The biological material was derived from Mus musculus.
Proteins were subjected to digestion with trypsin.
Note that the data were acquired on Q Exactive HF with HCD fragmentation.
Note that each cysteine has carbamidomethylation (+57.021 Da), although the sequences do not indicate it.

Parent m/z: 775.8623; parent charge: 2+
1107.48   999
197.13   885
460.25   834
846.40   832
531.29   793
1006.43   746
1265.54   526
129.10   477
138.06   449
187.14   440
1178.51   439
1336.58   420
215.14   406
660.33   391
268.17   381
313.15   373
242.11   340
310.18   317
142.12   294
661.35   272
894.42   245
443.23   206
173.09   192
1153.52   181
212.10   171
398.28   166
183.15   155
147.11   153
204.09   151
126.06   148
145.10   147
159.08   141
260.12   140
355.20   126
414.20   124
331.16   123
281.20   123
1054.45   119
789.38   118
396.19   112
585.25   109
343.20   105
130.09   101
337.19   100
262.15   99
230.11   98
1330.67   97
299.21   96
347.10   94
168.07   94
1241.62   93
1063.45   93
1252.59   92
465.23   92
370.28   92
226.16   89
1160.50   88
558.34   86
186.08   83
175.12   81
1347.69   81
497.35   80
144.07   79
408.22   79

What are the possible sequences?
ITASATCGEEAPTRS
Posterior probability: 99%

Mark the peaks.
262.15 (y2); 460.25 (y4); 531.29 (y5); 660.33 (y6); 789.38 (y7); 846.40 (y8); 1006.43 (y9); 1107.48 (y10); 1178.51 (y11); 1265.54 (y12); 1336.58 (y13); 215.14 (b2); 443.23 (y4-NH3); 1160.50 (y11-H2O); 197.13 (b2-H2O); 268.17 (b3-H2O); 355.20 (b4-H2O); 187.14 (a2); 145.10 (int(TA-CO)); 159.08 (int(AS)); 173.09 (int(TA)); 212.10 (int(ASA-H2O)); 230.11 (int(ASA)); 242.11 (int(TAS-H2O)); 260.12 (int(TAS)); 331.16 (int(TASA)); 347.10 (int(CGE))

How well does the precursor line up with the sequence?
The m/z calculates to 775.8594, so the error is +3.7 ppm.

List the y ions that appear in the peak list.
y2, y4, y5, y6, y7, y8, y9, y10, y11, y12 and y13.